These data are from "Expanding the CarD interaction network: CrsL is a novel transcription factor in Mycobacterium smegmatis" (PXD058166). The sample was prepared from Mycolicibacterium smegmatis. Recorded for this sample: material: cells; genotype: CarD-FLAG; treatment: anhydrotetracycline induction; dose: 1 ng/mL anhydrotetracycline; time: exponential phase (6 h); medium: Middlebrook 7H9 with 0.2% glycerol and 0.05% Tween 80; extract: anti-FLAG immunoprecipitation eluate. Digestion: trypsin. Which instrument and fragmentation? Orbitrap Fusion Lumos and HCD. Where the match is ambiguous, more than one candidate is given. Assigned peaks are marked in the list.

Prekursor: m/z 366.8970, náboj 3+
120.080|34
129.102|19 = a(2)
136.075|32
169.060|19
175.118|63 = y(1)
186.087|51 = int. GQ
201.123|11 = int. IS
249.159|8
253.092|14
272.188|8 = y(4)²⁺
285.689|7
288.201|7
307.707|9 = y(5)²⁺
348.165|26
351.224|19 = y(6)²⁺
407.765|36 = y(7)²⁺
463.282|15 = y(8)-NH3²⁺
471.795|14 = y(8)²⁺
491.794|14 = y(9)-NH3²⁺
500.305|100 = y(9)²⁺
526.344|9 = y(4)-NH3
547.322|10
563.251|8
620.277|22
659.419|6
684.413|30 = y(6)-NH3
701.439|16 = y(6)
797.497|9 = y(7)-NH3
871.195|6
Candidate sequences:
1) VGQISAVIRR - 0.99
Molecular formula: C47H87N17O13
Calculated mass: 1097.6669 Da
Mass error: +2.0 ppm
Share of listed intensity explained: 68%
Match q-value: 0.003
Source protein: Large ribosomal subunit protein uL6 (rplF, A0QSG4)
Position in protein: 142-151
Neutral mass: 1097.669 Da
Order taken from the database: V7-R9